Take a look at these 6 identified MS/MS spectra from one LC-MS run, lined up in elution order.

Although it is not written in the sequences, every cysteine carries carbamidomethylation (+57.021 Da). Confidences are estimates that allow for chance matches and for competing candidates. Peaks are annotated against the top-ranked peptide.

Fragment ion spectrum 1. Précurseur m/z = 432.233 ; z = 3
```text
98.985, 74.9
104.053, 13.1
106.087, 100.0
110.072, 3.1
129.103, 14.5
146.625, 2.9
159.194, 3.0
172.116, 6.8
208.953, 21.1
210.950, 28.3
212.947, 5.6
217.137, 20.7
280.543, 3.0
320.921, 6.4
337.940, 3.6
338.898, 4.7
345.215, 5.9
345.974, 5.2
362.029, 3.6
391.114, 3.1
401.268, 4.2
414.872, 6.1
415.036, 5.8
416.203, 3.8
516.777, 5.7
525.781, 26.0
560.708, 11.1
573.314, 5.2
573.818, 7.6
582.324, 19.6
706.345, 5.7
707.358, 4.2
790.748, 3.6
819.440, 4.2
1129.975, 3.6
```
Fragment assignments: 104.053: immonium M; 129.103: y1-H2O+; 217.137: a2+; 345.215: y3+; 516.777: y8-H2O++; 525.781: y8++; 573.314: y9-H2O++; 573.818: y9-NH3++; 582.324: y9++
Best match: MIYREEKPTK
Reliability: 0.90
Modified residues: none
Share of listed intensity explained: 27%
Cleavages seen: 3 of 9
Protein's organism: Bacillus atrophaeus

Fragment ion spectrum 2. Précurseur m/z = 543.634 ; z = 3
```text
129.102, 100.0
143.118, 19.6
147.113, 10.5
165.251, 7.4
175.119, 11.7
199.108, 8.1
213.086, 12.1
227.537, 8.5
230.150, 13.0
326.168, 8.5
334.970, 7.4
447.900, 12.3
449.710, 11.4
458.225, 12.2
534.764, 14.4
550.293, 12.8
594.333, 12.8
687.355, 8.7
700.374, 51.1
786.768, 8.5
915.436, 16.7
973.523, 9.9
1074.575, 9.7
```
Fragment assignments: 129.102: y1-H2O+; 147.113: y1+; 230.150: b2+; 326.168: internal-PDL; 594.333: y10++; 700.374: y12++; 973.523: y8+; 1074.575: y9+
Best match: TKPDLTEEKVQNVK
Reliability: 0.90
Modified residues: none
Share of listed intensity explained: 56%
Cleavages seen: 5 of 13
Protein's organism: Bacillus atrophaeus

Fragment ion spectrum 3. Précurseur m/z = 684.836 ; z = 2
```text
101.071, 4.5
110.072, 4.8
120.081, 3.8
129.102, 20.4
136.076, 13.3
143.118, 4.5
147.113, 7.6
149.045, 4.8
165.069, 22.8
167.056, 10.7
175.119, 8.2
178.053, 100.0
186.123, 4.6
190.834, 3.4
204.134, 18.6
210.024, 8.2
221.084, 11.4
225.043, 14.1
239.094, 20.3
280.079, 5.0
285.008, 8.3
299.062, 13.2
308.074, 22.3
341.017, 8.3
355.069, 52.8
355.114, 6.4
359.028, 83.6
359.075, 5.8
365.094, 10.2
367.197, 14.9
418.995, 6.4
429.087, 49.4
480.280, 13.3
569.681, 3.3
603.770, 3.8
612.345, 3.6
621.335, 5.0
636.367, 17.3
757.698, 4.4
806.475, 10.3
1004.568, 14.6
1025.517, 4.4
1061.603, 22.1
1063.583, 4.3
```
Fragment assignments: 129.102: y1-H2O+; 136.076: immonium Y; 147.113: y1+; 186.123: y2-H2O+; 204.134: y2+; 280.079: a2+; 308.074: b2+; 365.094: b3+; 367.197: y3+; 480.280: y4+; 636.367: y6+; 806.475: y8+; 1004.568: y10+; 1061.603: y11+
Best match: M[Oxidation]CGPTGIGVLYGK
Reliability: 0.99
Modified residues: oxidation on M1
Share of listed intensity explained: 29%
Cleavages seen: 8 of 12
Protein's organism: Bacillus atrophaeus

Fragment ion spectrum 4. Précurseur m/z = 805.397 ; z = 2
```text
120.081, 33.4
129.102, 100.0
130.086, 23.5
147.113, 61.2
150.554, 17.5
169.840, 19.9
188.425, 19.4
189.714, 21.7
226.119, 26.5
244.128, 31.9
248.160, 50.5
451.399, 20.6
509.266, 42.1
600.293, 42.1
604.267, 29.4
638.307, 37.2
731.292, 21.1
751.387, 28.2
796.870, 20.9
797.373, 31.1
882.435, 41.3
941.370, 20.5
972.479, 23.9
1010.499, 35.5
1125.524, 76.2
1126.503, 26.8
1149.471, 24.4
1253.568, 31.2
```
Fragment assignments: 120.081: immonium F; 129.102: y1-H2O+; 130.086: y1-NH3+; 147.113: y1+; 226.119: b2-H2O+; 244.128: b2+; 248.160: y2+; 509.266: y4+; 600.293: b5+; 638.307: y5+; 751.387: y6+; 796.870: precursor-NH3++; 797.373: precursor-NH3++ isotope; 882.435: y7+; 972.479: b8+; 1010.499: y8+; 1125.524: y9+; 1253.568: y10+
Best match: KDIQDQMIENFTK
Reliability: 0.99
Modified residues: none
Share of listed intensity explained: 77%
Cleavages seen: 10 of 12
Protein's organism: Bacillus atrophaeus

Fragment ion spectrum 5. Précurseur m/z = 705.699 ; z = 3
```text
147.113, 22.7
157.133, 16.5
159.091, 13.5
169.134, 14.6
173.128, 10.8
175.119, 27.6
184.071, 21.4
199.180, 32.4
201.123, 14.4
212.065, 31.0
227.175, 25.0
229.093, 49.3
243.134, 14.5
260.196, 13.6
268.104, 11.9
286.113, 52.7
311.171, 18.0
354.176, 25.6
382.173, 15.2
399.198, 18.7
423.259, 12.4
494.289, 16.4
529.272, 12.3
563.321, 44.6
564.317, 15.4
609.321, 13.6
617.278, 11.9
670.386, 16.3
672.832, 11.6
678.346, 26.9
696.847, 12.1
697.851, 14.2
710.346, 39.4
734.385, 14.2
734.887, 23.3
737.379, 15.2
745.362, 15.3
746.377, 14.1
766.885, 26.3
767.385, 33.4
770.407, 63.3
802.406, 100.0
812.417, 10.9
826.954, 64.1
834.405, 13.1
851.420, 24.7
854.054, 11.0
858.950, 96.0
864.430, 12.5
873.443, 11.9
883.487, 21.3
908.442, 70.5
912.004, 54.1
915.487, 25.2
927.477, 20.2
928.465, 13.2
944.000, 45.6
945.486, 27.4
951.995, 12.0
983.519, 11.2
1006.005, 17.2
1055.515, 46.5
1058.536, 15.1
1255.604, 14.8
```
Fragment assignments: 175.119: y1+; 212.065: b2-NH3+; 229.093: b2+; 268.104: b3-H2O+; 286.113: b3+; 382.173: b4-NH3+; 399.198: b4+; 670.386: y6-CH4SO+; 672.832: y11-H2O++; 678.346: y12-CH4SO++; 710.346: y12++; 734.385: y6+; 734.887: y13-CH4SO++; 766.885: y13++; 767.385: y13++ isotope; 770.407: y14-CH4SO++; 802.406: y14++; 812.417: b15++; 826.954: y15-CH4SO++; 858.950: y15++; 883.487: y16-CH4SO++; 912.004: y17-CH4SO++; 915.487: y16++; 944.000: y17++
Best match: NNGLIALGLREDDELM[Oxidation]AVR
Reliability: 0.99
Modified residues: oxidation on M16
Share of listed intensity explained: 54%
Cleavages seen: 9 of 18
Protein's organism: Bacillus atrophaeus

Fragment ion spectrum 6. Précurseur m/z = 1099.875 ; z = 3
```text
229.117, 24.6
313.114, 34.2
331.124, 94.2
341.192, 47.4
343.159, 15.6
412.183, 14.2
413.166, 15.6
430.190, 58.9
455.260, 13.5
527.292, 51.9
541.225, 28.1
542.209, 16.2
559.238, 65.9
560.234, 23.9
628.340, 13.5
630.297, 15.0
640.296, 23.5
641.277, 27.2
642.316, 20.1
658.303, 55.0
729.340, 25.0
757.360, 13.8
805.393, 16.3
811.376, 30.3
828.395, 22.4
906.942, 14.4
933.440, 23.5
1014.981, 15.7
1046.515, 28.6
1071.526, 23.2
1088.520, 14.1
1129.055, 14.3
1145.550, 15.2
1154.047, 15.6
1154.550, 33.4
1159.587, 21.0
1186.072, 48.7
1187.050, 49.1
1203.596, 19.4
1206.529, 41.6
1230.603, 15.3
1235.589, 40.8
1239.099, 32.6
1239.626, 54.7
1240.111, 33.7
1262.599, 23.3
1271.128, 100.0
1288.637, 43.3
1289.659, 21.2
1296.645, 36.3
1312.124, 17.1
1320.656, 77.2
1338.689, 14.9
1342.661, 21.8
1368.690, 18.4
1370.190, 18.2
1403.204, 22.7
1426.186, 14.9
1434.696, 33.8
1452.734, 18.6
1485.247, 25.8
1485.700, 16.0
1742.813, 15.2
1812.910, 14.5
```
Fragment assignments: 229.117: internal-EV; 313.114: b3-H2O+; 331.124: b3+; 341.192: y3+; 343.159: internal-NDL; 412.183: b4-H2O+; 413.166: b4-NH3+; 430.190: b4+; 527.292: y5+; 541.225: b5-H2O+; 542.209: b5-NH3+; 559.238: b5+; 640.296: b6-H2O+; 641.277: b6-NH3+; 642.316: y6+; 658.303: b6+; 757.360: b7+; 805.393: y7+; 811.376: b8-NH3+; 828.395: b8+; 906.942: y16++; 933.440: y8+; 1014.981: y18++; 1046.515: y9+; 1071.526: y19++; 1129.055: y20++; 1186.072: y21++; 1203.596: y22-CH4SO++; 1235.589: y22++; 1262.599: y23-NH3++; 1271.128: y23++; 1296.645: y11+; 1312.124: y24-NH3++; 1320.656: y24++; 1370.190: y25++; 1426.186: y26-NH3++; 1434.696: y26++; 1485.700: b14+; 1812.910: y16+
Best match: NSEVEVVAVNDLTDANM[Oxidation]LAHLLQYDSVHGK
Reliability: 0.99
Modified residues: oxidation on M17
Share of listed intensity explained: 67%
Cleavages seen: 18 of 29
Protein's organism: Bacillus atrophaeus

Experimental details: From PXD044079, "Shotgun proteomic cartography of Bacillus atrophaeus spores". Source organism: Bacillus atrophaeus ATCC 9372. Sample details: strain: ATCC 9372; material: spores; extract: SDS-PAGE single band, trypsin digest. Enzyme used for proteolysis: trypsin. MS used: Q Exactive HF.